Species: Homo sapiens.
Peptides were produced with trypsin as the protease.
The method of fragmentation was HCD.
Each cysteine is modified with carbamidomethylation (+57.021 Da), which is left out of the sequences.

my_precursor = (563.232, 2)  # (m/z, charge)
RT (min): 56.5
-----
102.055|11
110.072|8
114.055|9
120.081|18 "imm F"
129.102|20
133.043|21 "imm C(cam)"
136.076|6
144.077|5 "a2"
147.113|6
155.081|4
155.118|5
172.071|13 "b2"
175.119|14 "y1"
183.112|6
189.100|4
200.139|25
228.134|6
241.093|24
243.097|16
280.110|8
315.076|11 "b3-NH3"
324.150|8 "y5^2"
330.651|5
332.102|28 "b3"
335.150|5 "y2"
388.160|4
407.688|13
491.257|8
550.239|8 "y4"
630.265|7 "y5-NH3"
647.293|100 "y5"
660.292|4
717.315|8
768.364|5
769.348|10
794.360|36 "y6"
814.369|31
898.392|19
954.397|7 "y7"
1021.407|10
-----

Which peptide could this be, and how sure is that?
{"NGCFPNTCR": "firm, 99%"}

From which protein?
Serine/threonine-protein phosphatase with EF-hands 1 (PPEF1, O14829), residues 368 to 376.

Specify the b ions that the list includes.
b2 and b3.

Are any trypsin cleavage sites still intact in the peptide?
No site was missed.

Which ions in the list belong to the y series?
y1, y2, y4, y5, y6 and y7.